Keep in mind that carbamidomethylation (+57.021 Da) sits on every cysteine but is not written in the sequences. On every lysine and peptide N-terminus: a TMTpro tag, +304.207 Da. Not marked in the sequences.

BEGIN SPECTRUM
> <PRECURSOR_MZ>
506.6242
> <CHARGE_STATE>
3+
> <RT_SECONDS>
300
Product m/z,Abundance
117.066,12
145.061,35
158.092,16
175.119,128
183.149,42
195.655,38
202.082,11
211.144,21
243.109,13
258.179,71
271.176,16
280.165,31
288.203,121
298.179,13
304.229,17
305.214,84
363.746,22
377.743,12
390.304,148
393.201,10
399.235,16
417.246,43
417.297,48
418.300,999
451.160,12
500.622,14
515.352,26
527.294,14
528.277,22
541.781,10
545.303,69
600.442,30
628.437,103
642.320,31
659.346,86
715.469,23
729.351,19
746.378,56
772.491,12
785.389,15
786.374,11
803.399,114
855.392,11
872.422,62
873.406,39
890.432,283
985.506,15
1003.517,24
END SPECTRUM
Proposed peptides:
* IPLSGSNQEIR | 99%
Modifications: only the fixed ones
Theoretical neutral mass: 1516.8534 Da
Precursor mass error: -1.7 ppm
Species: Homo sapiens
Neutral mass: 1516.851 Da
What each peak is:
117.07  int(SG-CO)
145.06  int(SG)
158.09  y1-NH3
175.12  y1
183.15  int(PL-CO)
202.08  int(SN)
211.14  int(PL)
243.11  int(NQ)
271.18  y2-NH3
288.20  y2
305.21  cleaved tag
390.30  a1
393.20  y7-H2O(2+)
399.24  y3-H2O
417.25  y3
418.30  b1
500.62  precursor-H2O(3+)
515.35  b2
527.29  y4-H2O
528.28  y4-NH3
541.78  y10-H2O(2+)
545.30  y4
600.44  a3
628.44  b3
642.32  y5-NH3
659.35  y5
715.47  b4
729.35  y6-NH3
746.38  y6
772.49  b5
785.39  y7-H2O
786.37  y7-NH3
803.40  y7
872.42  y8-H2O
873.41  y8-NH3
890.43  y8
985.51  y9-H2O
1003.52  y9

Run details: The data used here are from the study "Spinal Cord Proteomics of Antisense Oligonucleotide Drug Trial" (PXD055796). The biological material was derived from Homo sapiens. The sample: run type: fraction series; material: spinal cord tissue; extract: high-pH reversed-phase peptide fraction; fraction: 87. Proteolysis: trypsin. Fragment spectra were generated by HCD and measured on Orbitrap Astral.